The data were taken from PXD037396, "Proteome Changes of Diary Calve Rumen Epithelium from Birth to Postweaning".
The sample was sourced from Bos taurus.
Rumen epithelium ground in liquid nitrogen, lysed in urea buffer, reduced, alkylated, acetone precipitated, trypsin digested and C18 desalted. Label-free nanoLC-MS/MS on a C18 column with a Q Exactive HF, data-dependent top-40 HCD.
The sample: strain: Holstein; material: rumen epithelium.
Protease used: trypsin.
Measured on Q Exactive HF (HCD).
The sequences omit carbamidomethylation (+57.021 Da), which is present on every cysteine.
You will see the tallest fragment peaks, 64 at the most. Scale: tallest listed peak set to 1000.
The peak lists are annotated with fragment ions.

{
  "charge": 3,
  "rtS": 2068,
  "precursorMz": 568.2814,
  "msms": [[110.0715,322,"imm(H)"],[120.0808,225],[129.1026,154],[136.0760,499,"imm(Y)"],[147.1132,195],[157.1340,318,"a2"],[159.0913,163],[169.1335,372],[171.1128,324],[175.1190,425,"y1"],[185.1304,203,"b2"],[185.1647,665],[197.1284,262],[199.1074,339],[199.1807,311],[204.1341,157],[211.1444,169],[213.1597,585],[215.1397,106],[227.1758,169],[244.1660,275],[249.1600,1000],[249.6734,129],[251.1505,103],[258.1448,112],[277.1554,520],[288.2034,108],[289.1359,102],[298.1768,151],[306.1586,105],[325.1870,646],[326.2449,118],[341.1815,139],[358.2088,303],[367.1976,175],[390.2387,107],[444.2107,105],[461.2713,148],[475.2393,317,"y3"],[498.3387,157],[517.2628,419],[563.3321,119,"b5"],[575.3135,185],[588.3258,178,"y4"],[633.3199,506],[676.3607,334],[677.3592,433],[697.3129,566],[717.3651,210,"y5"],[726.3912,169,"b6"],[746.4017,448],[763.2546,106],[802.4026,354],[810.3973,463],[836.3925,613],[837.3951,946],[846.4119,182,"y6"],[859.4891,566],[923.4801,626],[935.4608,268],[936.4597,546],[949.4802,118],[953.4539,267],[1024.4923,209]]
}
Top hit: AIIHQYMEEIYHR
P(correct): 99%
Modified residues: none | Elemental formula: C77H115N21O21S | Theoretical neutral mass: 1701.8297 Da | Error: -4.3 ppm | Intensity explained: 15% | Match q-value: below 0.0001 | Measured neutral mass: 1701.822 Da | Order not fixed by the main ion series: A1-I2, I3-Q5, Y11-H12
Probably co-isolated: VLLLSQDYGK, 2+, precursor 568.32. Ions: y1 147.1132, y2 204.1341, b2 213.1597, b3 326.2449, y3 367.1976, y6 697.3129, y7 810.3973, y8 923.4801